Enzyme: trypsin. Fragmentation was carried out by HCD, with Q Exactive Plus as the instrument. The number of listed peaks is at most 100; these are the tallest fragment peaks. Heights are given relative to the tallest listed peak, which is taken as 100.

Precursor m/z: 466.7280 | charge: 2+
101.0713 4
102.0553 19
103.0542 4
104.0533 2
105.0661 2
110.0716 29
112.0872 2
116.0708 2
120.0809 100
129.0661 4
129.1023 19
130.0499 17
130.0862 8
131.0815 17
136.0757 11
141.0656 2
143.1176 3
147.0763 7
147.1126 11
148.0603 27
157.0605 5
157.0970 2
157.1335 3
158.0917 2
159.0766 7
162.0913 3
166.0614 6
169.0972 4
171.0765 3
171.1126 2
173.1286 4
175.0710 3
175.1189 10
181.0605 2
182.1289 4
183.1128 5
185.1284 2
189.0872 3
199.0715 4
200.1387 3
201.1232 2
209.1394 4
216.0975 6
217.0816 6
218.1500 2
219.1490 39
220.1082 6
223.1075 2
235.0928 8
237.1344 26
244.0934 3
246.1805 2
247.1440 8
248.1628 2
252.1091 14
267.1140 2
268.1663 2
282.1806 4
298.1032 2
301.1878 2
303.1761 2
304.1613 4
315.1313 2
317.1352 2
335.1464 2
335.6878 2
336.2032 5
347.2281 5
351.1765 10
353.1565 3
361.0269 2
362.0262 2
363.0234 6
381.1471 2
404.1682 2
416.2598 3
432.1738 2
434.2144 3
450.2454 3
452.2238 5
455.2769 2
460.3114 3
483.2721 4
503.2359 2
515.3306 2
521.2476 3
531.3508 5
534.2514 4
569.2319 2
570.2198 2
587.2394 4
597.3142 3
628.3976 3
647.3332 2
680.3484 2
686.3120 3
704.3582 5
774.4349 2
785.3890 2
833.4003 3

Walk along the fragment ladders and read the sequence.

Precursor m/z = 466.7280, charge = 2+, neutral mass = 931.441 Da.

y ions read from the C-terminal end; the starting point is water plus a proton (19.018):
y1 148.0603: +129.0425 = E
y2 235.0928: +87.0325 = S
y 587.2394: +352.1466 = a gap, not read here
y 686.3120: +99.0726 = V
Subtracting the last y ion from MH+: 246.14 = tentatively F + V, order unknown

b ladder, read from the N-terminal end, beginning with a proton (1.007):
b2 247.1440: +246.1367 = tentatively F + V, order unknown
b4 483.2721: +236.1281 = tentatively H + V, order unknown
b5 597.3142: +114.0421 = N
b7 785.3890: +188.0748 = tentatively G + M, or S + T, order unknown
From the last b ion to the whole peptide (MH+, less water): 129.05 = E

Across the two ladders, b 483.2721 to the complement of y 587.2394: 137.06 = H
Across the two ladders, b 597.3142 to the complement of y 235.0928: 101.05 = T

The steps fix [gap 246.1367]VHNTSE, where a mass stands for residues that they leave open.

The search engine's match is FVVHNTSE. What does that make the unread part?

Gap 246.1367 -> FV (246.137)
Whole peptide: calculated 931.440 Da, measured 931.441.

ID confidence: 99%
Fragment annotation:
102.06	imm E
110.07	imm H
120.08	imm F
130.05	y1-H2O
148.06	y1
171.08	int. TS-H2O
189.09	int. TS
209.14	int. VH-CO
216.10	int. NT
217.08	y2-H2O
219.15	a2
235.09	y2
237.13	int. VH
247.14	b2
252.11	int. HN
335.15	y6-NH3^2
336.20	int. VVH
351.18	int. VHN
353.16	int. HNT
432.17	y4-H2O
450.25	int. VVHN
452.22	int. VHNT
455.28	a4
483.27	b4
569.23	y5-H2O
570.22	y5-NH3
587.24	y5
597.31	b5
680.35	b6-H2O
686.31	y6
785.39	b7